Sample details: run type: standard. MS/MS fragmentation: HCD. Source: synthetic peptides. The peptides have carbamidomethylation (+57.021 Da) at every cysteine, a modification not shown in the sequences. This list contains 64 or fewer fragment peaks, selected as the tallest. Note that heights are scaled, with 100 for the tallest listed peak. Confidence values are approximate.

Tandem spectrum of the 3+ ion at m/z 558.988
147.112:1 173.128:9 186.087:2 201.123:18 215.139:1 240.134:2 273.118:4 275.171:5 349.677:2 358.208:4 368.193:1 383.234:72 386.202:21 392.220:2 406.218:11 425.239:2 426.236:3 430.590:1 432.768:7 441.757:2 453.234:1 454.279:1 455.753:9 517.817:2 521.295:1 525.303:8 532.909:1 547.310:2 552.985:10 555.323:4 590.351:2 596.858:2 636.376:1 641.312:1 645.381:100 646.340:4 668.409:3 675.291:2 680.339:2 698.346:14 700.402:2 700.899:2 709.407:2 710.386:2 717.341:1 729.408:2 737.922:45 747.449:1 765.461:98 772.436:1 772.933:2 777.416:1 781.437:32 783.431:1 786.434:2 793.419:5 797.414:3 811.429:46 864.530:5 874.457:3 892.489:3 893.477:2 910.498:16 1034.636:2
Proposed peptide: LSGQPSAGLVPITHVAK [confident]
Modified residues: none
Molecular formula: C75H127N21O22
Theoretical neutral mass: 1673.9465 Da
Share of listed intensity explained: 90%
Order taken from the database: S6-A7, H14-V15
Identified fragments:
y13 2+	645.38
y7	765.46
y7 2+	383.23
b9	811.43
y15 2+	737.92
y16 2+	781.44
b4	386.20
b2	201.12
b10	910.50
b8	698.35
prec-H2O 3+	552.99
a2	173.13
internal-PSAGLV	525.30
y8 2+	432.77
y8	864.53
b9-H2O	793.42
y5	555.32
a4	358.21
internal-SGQ	273.12
b10-H2O	892.49
y6	668.41
internal-PSAGL	426.24
internal-GQ	186.09
y14 2+	709.41
b3-H2O	240.13
y14-NH3 2+	700.90
y16-H2O 2+ iso1	772.93
y10	1034.64
y10 2+	517.82
y12 2+	596.86
b15 2+	729.41
y14-H2O 2+	700.40
b8-H2O	680.34
b10-NH3	893.48
y16 3+	521.30
y1	147.11
y16-H2O 2+	772.44
b4-H2O	368.19
y13-H2O 2+	636.38
a9	783.43
y4	454.28
internal-IT	215.14
y7-H2O	747.45